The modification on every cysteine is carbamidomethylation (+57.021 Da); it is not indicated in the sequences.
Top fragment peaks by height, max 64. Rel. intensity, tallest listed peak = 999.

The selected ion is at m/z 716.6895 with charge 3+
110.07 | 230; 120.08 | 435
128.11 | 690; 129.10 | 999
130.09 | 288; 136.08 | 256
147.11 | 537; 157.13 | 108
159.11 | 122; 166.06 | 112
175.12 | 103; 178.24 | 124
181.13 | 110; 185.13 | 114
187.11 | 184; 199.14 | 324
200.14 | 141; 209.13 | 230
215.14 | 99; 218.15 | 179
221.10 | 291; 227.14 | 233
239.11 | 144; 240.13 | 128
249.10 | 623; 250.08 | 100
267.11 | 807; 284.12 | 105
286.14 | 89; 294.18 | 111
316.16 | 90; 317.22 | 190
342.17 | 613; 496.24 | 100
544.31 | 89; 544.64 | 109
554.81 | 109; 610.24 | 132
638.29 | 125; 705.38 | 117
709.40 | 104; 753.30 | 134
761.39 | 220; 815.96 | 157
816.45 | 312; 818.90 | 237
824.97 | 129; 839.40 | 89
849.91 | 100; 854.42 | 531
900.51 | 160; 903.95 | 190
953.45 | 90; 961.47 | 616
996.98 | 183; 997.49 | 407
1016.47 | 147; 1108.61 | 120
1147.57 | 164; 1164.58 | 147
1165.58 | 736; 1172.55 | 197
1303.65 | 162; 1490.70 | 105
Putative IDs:
* [Acetyl]-LADVADEEKDRASQNFVAK - more likely than not, 80%
Assignments: 129.10 -> y1-H2O | 128.11 -> a1 | 961.47 -> y17^2 | 342.17 -> b3 | 147.11 -> y1 | 854.42 -> y15^2 | 120.08 -> imm. F | 997.49 -> y18^2 M+1 | 199.14 -> a2 | 130.09 -> y1-NH3 | 818.90 -> y14^2 | 227.14 -> b2 | 209.13 -> b2-H2O | 761.39 -> y13^2 | 903.95 -> y16^2 | 317.22 -> y3 | 996.98 -> y18^2 | 218.15 -> y2 | 200.14 -> y2-H2O | 159.11 -> y3^2 | 286.14 -> internal-ADV

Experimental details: Taxonomy: Prevotella intermedia ATCC 25611 = DSM 20706. The sample: strain: ATCC 25611; medium: brain-heart infusion and tryptic soy broth with hemin, vitamin K and cysteine; time: 24 h growth. Digested with trypsin. Spectra from Orbitrap Fusion Lumos.